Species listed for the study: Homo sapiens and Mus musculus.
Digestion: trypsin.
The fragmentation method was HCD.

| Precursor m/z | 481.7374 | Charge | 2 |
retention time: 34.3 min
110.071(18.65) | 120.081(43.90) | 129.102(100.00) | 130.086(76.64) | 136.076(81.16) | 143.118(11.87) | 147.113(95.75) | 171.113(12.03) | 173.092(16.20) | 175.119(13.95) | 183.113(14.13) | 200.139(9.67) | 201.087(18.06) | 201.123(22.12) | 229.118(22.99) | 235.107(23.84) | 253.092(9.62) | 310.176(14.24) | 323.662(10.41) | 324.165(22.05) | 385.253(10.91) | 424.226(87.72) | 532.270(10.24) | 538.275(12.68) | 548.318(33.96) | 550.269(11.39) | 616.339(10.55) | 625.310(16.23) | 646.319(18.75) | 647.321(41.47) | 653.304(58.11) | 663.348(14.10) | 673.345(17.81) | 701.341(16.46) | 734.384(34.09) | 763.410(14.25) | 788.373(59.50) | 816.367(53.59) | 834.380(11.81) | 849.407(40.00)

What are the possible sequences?
1. DFRFSYK (highly likely)

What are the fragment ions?
y1 +K (147.113), y2 +Y (310.176), y6 2+ (424.226), b5 (653.304), b6 +Y (816.367), y1-H2O (129.102), y1-NH3 (130.086), a2 (235.107), a5 (625.310), a6 (788.373), int FRFS (538.275), F immonium (120.081), Y immonium (136.076)

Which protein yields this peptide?
Golgi apparatus protein 1 (GLG1, Q92896, Homo sapiens), residues 748 to 754; it is shared, with other genes numbering 1.

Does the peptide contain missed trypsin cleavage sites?
Cleavage was missed after R3, for a total of 1.